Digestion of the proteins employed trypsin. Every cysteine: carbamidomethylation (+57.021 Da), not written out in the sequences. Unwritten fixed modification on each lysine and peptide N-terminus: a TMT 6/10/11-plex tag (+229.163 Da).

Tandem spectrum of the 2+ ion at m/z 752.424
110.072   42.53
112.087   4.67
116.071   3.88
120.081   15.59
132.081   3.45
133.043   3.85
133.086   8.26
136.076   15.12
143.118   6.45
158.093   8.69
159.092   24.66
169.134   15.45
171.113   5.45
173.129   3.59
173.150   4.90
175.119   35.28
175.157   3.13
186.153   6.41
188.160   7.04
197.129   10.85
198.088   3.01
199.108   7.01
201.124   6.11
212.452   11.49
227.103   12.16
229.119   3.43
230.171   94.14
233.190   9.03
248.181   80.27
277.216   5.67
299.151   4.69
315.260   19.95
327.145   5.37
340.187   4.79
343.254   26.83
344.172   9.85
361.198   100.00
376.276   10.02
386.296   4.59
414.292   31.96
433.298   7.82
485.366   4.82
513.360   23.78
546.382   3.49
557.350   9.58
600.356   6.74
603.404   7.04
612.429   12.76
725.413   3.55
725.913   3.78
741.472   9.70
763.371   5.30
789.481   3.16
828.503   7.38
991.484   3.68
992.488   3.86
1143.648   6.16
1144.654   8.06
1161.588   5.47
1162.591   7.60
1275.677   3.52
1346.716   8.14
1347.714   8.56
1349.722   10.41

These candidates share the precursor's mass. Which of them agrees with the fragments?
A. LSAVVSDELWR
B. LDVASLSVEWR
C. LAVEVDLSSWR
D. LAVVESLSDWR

D. Totals of matched b and y ions: 5 for A, 7 for B, 10 for C and 12 for D.

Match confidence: 0.99
Fragment matches: 361.20 y2, 230.17 cleaved tag, 175.12 y1, 414.29 b2, 343.25 b1, 159.09 imm(W), 513.36 b3, 315.26 a1, 612.43 b4, 344.17 y2-NH3, 741.47 b5, 158.09 y1-NH3, 1144.65 b9 isotope, 1162.59 y10 isotope, 828.50 b6, 1143.65 b9, 1161.59 y10, 763.37 y6, 485.37 a3, 112.09 imm(R-NH3), 386.30 a2, 992.49 y8 isotope, 991.48 y8